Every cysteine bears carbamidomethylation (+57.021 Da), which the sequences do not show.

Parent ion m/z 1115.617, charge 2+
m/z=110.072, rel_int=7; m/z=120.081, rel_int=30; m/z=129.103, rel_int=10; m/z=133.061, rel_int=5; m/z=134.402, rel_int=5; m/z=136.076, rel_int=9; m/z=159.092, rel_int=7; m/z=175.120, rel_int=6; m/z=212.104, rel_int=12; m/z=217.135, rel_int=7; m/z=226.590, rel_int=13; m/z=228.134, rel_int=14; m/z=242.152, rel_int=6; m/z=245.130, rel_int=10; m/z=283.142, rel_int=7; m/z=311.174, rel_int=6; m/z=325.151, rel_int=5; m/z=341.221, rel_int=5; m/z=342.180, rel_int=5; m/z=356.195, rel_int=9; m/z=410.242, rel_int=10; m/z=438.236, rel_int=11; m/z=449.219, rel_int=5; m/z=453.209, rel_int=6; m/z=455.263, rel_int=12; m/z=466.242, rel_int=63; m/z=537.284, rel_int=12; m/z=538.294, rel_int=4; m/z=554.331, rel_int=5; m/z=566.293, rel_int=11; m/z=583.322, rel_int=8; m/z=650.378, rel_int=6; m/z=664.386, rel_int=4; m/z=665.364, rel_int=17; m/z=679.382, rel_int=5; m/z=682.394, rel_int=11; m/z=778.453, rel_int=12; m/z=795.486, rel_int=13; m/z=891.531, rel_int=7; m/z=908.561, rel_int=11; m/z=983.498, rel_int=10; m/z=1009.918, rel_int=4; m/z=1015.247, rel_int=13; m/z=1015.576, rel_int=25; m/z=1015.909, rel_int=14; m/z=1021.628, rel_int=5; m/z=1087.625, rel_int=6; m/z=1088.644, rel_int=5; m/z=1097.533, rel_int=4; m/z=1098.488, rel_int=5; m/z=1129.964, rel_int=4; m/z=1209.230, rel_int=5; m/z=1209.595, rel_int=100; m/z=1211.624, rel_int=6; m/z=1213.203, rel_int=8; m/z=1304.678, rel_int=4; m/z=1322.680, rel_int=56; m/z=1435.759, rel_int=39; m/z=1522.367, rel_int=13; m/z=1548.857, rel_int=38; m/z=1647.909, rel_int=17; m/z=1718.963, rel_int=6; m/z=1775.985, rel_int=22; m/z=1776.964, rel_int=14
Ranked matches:
1. GALNVGAVLILPEGFELAPPD(-h2o)R	0.85
Modified residues: dehydration on D21; Explained intensity: 69%; Cleavages seen: 14 of 21; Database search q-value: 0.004; Precursor neutral mass: 2229.219 Da
Identified fragments:
imm. F: 120.081
y1: 175.120
internal LN: 228.134
b3: 242.152
internal GAVL: 341.221
internal NVGA: 342.180
b4: 356.195
b5-NH3: 438.236
y4-NH3: 449.219
b5: 455.263
y4: 466.242
y5: 537.284
b7-NH3: 566.293
b7: 583.322
y6: 650.378
b8-H2O: 664.386
b8-NH3: 665.364
b8: 682.394
b9-NH3: 778.453
b9: 795.486
b10-NH3: 891.531
b10: 908.561
y9: 983.498
b11: 1021.628
y11: 1209.595
y12-H2O: 1304.678
y12: 1322.680
y13: 1435.759
y14: 1548.857
y15: 1647.909
y16: 1718.963
y17: 1775.985

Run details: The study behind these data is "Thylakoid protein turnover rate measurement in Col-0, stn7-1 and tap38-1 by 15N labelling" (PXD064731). organism=Arabidopsis thaliana. Proteolysis was carried out with trypsin. The peptide ions were fragmented by HCD; the mass spectrometer was Orbitrap Exploris 240.